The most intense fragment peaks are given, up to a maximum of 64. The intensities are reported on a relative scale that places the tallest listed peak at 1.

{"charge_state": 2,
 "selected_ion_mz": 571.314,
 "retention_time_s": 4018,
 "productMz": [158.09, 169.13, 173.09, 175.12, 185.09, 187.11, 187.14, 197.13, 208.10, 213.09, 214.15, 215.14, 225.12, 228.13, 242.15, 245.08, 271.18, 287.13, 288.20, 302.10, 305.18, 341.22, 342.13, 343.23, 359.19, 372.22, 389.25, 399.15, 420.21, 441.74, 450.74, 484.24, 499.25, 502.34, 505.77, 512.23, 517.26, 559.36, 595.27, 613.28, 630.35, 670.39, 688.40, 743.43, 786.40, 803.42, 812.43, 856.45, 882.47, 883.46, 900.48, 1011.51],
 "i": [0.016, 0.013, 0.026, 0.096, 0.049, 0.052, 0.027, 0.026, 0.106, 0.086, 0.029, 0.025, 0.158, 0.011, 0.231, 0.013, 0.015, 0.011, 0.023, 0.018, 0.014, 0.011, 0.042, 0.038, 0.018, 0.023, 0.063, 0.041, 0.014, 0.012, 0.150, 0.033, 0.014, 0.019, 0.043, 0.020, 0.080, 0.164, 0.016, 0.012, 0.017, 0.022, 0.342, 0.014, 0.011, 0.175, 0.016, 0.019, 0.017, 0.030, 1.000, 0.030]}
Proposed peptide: LQPDEGITLR
Estimated confidence: 0.99
Elemental formula: C49H84N14O17 | Share of listed intensity explained: 85% | Bonds covered: 8 of 9 | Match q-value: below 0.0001 | Species: Ruegeria pomeroyi | Neutral mass: 1140.613 Da
What each peak is:
mz,ion
158.09,y1-NH3+
175.12,y1+
185.09,internal PD-CO
187.14,internal IT-CO
197.13,internal IT-H2O
213.09,internal PD
214.15,a2+
215.14,internal IT
225.12,b2-NH3+
242.15,b2+
245.08,internal DE
271.18,y2-NH3+
288.20,y2+
302.10,internal DEG
342.13,internal PDE
372.22,y3-NH3+
389.25,y3+
399.15,internal PDEG
441.74,y8-H2O++
450.74,y8++
502.34,y4+
505.77,y9-H2O++
512.23,internal PDEGI
559.36,y5+
613.28,internal PDEGIT
670.39,y6-H2O+
688.40,y6+
786.40,y7-NH3+
803.42,y7+
882.47,y8-H2O+
883.46,y8-NH3+
900.48,y8+
1011.51,y9-NH3+

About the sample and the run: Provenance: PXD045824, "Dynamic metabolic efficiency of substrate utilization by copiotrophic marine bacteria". Species listed for the study: Alteromonas macleodii and Ruegeria pomeroyi DSS-3. Sample conditions: strain: DSS-3; material: cells; medium: glucose + acetate. Protease used: trypsin. Instrument = Orbitrap Fusion.